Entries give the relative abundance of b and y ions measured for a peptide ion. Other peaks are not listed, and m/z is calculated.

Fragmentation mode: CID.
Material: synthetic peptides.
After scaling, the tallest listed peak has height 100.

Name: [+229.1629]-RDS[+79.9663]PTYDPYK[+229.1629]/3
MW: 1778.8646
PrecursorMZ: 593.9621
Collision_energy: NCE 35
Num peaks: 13
251.153 1 b2^2
318.700 2 y3^2
334.652 2 b3^2
376.276 4 y1
501.298 3 b2
515.234 6 b6^2
539.339 2 y2
556.795 11 y7^2
572.747 100 b7^2
636.392 62 y3
668.297 2 b3
751.419 7 y4
914.482 3 y5

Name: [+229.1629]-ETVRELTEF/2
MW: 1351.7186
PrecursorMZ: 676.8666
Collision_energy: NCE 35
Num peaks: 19
358.219 9 b4^2
359.213 12 b1
396.177 1 y3
422.740 15 b5^2
460.260 9 b2
479.282 9 b6^2
509.261 1 y4
529.806 15 b7^2
559.329 15 b3
594.327 100 b8^2
638.303 1 y5
715.430 3 b4
794.404 4 y6
844.473 2 b5
893.473 6 y7
957.557 4 b6
994.520 19 y8
1058.604 3 b7
1187.647 2 b8

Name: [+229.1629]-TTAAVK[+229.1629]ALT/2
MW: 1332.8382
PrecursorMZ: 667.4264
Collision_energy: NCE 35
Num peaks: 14
331.218 6 b1
432.266 5 b2
502.321 4 y8^2
503.303 9 b3
515.837 26 b6^2
551.355 43 b7^2
574.340 12 b4
607.897 100 b8^2
661.445 4 y4
673.408 7 b5
760.513 7 y5
831.550 8 y6
902.587 7 y7
1003.635 10 y8

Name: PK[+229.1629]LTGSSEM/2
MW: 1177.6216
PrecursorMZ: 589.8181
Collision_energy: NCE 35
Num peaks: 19
279.101 2 y2
335.228 2 b4^2
363.739 3 b5^2
366.133 4 y3
407.255 8 b6^2
450.771 6 b7^2
453.165 2 y4
455.318 13 b2
510.186 5 y5
515.293 100 b8^2
541.292 3 y8^2
568.402 48 b3
611.234 9 y6
669.450 21 b4
724.318 9 y7
726.471 10 b5
813.503 15 b6
900.535 12 b7
1029.578 3 b8

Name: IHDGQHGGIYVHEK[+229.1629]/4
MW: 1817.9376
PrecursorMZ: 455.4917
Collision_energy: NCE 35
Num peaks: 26
230.110 1 b6^3
251.150 14 b2
321.692 11 y3^2
344.662 6 b6^2
366.177 3 b3
371.226 2 y4^2
373.172 4 b7^2
376.276 6 y1
377.884 3 y8^3
401.683 3 b8^2
423.199 3 b4
423.570 15 y9^3
438.883 15 b12^3
481.897 2 b13^3
485.263 19 y11^3
505.318 15 y2
509.300 1 y6^2
523.605 100 y12^3
537.811 6 y7^2
539.757 7 b10^2
551.257 3 b5
566.322 30 y8^2
569.292 36 y13^3
589.291 10 b11^2
634.851 4 y9^2
642.377 3 y3